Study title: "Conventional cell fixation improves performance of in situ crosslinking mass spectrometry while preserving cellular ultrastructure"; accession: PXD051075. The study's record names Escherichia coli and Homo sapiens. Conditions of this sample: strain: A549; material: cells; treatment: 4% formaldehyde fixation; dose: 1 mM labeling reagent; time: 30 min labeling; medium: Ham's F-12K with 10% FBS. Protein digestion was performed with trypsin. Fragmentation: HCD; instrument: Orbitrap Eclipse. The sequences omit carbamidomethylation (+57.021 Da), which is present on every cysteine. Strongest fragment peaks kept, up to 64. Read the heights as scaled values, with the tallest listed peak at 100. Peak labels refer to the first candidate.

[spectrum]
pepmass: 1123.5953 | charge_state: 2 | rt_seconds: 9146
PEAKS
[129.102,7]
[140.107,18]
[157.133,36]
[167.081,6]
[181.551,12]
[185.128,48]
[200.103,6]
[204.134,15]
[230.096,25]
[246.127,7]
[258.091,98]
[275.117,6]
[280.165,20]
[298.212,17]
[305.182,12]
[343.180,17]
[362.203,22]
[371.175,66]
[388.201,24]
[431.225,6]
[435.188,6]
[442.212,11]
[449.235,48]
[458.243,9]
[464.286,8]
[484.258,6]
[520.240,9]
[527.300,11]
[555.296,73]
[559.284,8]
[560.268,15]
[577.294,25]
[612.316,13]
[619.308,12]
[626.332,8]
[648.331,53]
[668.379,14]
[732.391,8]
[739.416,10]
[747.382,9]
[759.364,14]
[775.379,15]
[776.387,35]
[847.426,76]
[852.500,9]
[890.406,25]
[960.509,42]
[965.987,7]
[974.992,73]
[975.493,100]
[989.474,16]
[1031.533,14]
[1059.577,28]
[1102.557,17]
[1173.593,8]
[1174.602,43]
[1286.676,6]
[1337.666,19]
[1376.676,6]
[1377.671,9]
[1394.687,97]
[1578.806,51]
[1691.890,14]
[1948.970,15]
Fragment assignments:
204.134 y2+
305.182 y3+
362.203 y4+
449.235 y5+
577.294 y6+
648.331 y7+
776.387 y8+
847.426 y9+
960.509 y10+
1059.577 y11+
1174.602 y12+
1337.666 y13+
1394.687 y14+
1578.806 y15+
1691.890 y16+
1948.970 y18+
974.992 y18++
1031.533 y19++
185.128 b2+
298.212 b3+
555.296 b5+
668.379 b6+
852.500 b7+
1286.676 b11+
129.102 y1-H2O+
431.225 y5-H2O+
559.284 y6-H2O+
560.268 y6-NH3+
759.364 y8-NH3+
1376.676 y14-H2O+
1377.671 y14-NH3+
965.987 y18-H2O++
157.133 a2+
527.300 a5+
200.103 int AQ
230.096 int PC-CO
258.091 int PC
371.175 int LPC
435.188 int GYDV
458.243 int CIK(prop)
484.258 int ILPC
520.240 int K(prop)GYD
612.316 int PCIK(prop)G
775.379 int PCIK(prop)GY
975.493 y18++ 13C
Assignment: AILPCIK(prop)GYDVIAQAQSGTGK
Assignment confidence: medium
Next best: AIIPCIK(prop)GYDVIAQAQSGTGK - very low
Mass alone cannot separate the I and L versions.
Observed mass: 2245.176 Da